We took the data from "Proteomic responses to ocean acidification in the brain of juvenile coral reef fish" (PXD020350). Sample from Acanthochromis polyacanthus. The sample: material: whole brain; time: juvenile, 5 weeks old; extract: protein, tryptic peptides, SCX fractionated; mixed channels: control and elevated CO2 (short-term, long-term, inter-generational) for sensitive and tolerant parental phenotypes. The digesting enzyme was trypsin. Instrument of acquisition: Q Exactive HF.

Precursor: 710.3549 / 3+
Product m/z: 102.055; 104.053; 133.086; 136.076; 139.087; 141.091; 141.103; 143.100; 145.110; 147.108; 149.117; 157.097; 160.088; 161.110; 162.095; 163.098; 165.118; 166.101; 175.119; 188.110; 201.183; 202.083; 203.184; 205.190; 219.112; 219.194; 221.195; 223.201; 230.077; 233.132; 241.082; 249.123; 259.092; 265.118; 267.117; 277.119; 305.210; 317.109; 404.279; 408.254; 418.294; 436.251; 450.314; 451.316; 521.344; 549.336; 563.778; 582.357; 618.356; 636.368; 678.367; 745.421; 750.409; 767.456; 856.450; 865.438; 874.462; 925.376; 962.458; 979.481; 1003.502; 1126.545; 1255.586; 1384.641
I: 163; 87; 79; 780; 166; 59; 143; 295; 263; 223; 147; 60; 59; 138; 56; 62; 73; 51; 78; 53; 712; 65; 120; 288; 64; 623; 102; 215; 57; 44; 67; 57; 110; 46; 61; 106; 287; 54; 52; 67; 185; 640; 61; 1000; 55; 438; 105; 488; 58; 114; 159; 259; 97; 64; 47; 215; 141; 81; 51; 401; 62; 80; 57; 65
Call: (+304.21)-MISNDNFEEYMK(+304.21)
Match probability: 99%
Other contenders: none found
Formula: C79[13C]14H145N21[15N]2O29S2
Explained intensity: 55%
Bonds covered: 11 of 11
Protein: Cellular retinoic acid-binding protein 1 (A0A3Q1F107)
Taxon: Acanthochromis polyacanthus
Neutral mass: 2128.043 Da
Order taken from the database: none
Annotated peaks:
y_1: 451.316
y_2: 582.357
y_3: 745.421
y_4: 874.462
y_5: 1003.502
b_1: 436.251
b_2: 549.336
b_3: 636.368
b_4: 750.409
b_5: 865.438
b_6: 979.481
b_7: 1126.545
b_8: 1255.586
b_9: 1384.641
y_4-18: 856.450
b_3-18: 618.356
b_6-17: 962.458
a_1: 408.254
a_2: 521.344
int SN: 202.083
int ND: 230.077
int EE-18: 241.082
int FE-28: 249.123
int EE: 259.092
int FE: 277.119
int SND: 317.109
imm(E): 102.055
imm(M): 104.053
imm(Y): 136.076
tag ion: 305.210